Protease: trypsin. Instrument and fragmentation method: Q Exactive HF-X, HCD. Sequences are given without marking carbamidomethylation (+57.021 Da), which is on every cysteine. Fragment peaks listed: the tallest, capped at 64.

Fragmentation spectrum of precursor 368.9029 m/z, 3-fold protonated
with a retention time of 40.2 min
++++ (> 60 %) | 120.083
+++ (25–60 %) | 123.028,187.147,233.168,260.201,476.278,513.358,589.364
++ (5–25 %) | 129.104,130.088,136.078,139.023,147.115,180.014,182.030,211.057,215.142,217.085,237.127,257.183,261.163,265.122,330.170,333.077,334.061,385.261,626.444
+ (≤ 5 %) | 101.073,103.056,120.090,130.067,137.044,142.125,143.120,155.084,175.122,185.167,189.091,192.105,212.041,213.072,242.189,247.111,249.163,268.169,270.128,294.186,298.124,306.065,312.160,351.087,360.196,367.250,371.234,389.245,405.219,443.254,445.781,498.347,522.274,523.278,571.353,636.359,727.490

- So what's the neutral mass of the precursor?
  1103.687 Da, where the mass equals 3 times (m/z − 1.00728).

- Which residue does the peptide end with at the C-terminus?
  Lysine, i.e. K.

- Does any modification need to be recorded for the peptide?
  No, there is none to report.

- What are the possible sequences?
  TIYTIPIRK
Match confidence: 0.95

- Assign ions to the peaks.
    147.115 y1
  513.358 y4
  257.183 y4^2
  626.444 y5
  727.490 y6
  445.781 y7^2
  215.142 b2
  129.104 y1-H2O
  130.088 y1-NH3
  360.196 b3-H2O
  187.147 a2
  136.078 immonium Y

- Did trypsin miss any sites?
  1 altogether: after R8.

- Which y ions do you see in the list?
  y1, y4, y5, y6 and y7.

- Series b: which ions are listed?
  b2.

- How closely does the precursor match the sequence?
  Expected m/z 368.8974; deviation +15.0 ppm.